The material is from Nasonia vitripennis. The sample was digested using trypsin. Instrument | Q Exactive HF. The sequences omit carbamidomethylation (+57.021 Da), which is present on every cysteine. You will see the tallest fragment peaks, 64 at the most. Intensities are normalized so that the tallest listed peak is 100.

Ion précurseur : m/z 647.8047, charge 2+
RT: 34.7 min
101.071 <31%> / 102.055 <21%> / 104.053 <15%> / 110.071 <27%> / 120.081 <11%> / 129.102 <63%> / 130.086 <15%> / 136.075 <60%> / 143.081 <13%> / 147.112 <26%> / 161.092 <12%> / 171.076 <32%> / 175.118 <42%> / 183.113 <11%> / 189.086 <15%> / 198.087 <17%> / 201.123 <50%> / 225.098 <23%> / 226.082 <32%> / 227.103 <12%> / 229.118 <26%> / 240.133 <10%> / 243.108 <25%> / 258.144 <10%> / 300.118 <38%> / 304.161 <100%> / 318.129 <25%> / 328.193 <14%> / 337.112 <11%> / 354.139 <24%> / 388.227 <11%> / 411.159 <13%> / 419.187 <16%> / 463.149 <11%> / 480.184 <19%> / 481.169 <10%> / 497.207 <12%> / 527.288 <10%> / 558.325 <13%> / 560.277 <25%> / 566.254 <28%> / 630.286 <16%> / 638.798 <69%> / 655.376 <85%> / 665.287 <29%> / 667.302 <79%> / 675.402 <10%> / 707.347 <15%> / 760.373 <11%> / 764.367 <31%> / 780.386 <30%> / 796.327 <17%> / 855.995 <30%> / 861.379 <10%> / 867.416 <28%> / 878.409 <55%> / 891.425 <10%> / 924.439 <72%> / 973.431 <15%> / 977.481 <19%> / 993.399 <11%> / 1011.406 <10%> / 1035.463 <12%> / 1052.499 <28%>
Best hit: QNQGSITFDER (confident)
Modified residues: none; Precursor mass error: -0.1 ppm; Cleavages seen: 9 of 10; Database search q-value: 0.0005; From protein: Uncharacterized protein (100117546, A0A7M7G2U8); Location: 139-149; Organism: Nasonia vitripennis; Neutral mass: 1293.595 Da; Order not shown by the fragments: Q1-N2
Fragment ions: {"101.071": "a1", "102.055": "E immonium", "120.081": "F immonium", "175.118": "y1", "183.113": "SI-H2O internal", "201.123": "SI internal", "225.098": "b2-H2O", "226.082": "b2-NH3", "240.133": "GSI-H2O internal", "243.108": "b2", "258.144": "GSI internal", "304.161": "y2", "354.139": "b3-NH3", "411.159": "b4-NH3", "419.187": "y3", "497.207": "b5-H2O", "566.254": "y4", "638.798": "p-H2O 2+", "667.302": "y5", "780.386": "y6", "867.416": "y7", "924.439": "y8", "973.431": "b9-H2O", "1035.463": "y9-NH3", "1052.499": "y9"}